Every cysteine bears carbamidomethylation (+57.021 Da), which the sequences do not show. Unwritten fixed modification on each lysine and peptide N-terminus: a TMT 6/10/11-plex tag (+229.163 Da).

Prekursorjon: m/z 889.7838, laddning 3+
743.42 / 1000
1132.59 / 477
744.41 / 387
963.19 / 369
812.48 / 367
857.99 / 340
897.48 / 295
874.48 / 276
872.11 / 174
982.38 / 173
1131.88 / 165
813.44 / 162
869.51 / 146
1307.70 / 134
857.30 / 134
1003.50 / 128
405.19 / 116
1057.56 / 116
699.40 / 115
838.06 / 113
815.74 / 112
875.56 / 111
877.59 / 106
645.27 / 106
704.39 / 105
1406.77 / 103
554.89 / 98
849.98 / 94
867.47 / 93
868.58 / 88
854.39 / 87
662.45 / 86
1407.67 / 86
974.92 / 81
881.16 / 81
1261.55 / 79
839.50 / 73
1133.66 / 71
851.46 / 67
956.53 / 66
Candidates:
* ENLLIGSTSYVEEEMPQIETR: 99%
Intensity explained: 72%
Bonds covered: 12 of 20
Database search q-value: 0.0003
Identified fragments:
405.19 → y3
645.27 → b10-H2O++
699.40 → b4
704.39 → b11++
743.42 → y6
744.41 → y6 M+1
812.48 → b5
813.44 → b5 M+1
851.46 → b6-H2O
869.51 → b6
874.48 → y7
875.56 → y7 M+1
897.48 → b14++
956.53 → b7
963.19 → b15++
1003.50 → y8
1057.56 → b8
1131.88 → b18++
1132.59 → y9
1133.66 → y9 M+1
1261.55 → y10
1307.70 → b10
1406.77 → b11
1407.67 → b11 M+1

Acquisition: Biological source: Homo sapiens. Protein digestion was performed with trypsin. For these measurements the instrument was Orbitrap Fusion Lumos and fragmentation was done by CID. Fragment m/z values are accurate only to about 0.5.